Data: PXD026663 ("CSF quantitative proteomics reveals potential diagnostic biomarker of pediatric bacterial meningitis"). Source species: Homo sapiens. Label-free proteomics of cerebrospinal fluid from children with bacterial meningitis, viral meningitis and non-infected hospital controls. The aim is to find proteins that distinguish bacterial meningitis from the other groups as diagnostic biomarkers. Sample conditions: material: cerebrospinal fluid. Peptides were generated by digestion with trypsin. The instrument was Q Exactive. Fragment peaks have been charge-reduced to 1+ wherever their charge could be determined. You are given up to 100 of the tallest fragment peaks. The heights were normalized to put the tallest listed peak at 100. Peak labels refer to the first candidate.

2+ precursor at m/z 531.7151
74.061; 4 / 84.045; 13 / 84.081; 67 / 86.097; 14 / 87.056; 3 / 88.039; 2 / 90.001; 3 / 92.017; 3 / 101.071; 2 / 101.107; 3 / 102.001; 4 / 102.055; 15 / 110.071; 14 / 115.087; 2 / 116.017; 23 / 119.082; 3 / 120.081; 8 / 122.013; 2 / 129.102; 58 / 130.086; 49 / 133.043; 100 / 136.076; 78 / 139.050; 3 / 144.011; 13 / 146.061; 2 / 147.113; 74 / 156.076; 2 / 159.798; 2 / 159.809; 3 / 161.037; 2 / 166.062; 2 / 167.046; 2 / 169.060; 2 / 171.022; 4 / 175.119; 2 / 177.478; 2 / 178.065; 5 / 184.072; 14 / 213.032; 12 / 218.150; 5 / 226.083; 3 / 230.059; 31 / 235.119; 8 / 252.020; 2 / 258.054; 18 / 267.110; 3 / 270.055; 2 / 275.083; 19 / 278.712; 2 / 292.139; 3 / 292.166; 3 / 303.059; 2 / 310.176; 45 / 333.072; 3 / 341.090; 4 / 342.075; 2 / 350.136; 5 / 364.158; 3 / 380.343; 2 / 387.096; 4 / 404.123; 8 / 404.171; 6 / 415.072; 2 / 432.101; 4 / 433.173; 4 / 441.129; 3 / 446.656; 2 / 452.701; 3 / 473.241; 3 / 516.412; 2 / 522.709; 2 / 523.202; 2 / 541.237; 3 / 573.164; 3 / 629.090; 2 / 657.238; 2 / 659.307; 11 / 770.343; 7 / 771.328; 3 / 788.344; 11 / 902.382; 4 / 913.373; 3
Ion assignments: 147.113 [y1]; 310.176 [y2]; 473.241 [y3]; 659.307 [y5]; 788.344 [y6]; 902.382 [y7]; 275.083 [b2]; 404.123 [b3]; 129.102 [y1-H2O]; 130.086 [y1-NH3]; 292.166 [y2-H2O]; 770.343 [y6-H2O]; 771.328 [y6-NH3]; 258.054 [b2-NH3]; 387.096 [b3-NH3]; 573.164 [b5-NH3]; 133.043 [a1]; 522.709 [precursor-H2O++]; 523.202 [precursor-NH3++]; 350.136 [internal EGY]; 84.045 [imm. E-H2O]; 84.081 [imm. K-NH3]; 87.056 [imm. N]; 101.107 [imm. K]; 102.055 [imm. E]; 136.076 [imm. Y]
Putative peptide: C[Carbamidomethyl]NEEGYYK
Posterior probability: 0.99
Could also be: nothing close
Chemical formula: C45H63N11O17S
Calculated mass: 1061.4124 Da
Matched intensity: 69%
Protein: Testican-1 (SPOCK1, Q08629)
Location: 337-344